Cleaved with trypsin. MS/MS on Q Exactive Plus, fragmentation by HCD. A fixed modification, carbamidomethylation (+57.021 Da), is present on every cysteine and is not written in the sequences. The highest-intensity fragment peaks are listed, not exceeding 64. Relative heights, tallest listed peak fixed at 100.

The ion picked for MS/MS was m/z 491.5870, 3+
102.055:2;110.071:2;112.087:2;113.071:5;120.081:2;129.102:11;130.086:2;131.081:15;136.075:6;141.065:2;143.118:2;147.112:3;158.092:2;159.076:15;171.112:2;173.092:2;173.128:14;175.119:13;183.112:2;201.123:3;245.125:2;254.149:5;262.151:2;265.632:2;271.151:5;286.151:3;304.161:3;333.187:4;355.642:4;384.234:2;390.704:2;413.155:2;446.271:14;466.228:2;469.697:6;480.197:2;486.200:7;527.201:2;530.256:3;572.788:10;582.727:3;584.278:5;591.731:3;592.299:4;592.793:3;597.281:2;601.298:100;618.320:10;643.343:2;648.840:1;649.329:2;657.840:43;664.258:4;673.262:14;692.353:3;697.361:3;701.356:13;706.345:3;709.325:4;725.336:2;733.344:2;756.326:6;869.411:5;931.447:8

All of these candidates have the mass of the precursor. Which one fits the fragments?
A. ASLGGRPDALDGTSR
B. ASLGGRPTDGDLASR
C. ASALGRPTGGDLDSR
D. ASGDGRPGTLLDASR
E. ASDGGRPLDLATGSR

Answer: B, ASLGGRPTDGDLASR.

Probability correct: 0.99
Ions assigned:
175.119	y1
262.151	y2
333.187	y3
446.271	y4
618.320	y6
733.344	y7
931.447	y9
466.228	y9^2
572.788	y11^2
601.298	y12^2
657.840	y13^2
701.356	y14^2
159.076	b2
158.092	y1-17
245.125	y2-17
648.840	y13-18^2
649.329	y13-17^2
692.353	y14-18^2
141.065	b2-18
254.149	b3-18
131.081	a2
143.118	internal LG-28
171.112	internal LG
173.128	internal SL-28
183.112	internal SL-18
201.123	internal SL
271.151	internal GGR
384.234	internal LGGR
112.087	immonium R-17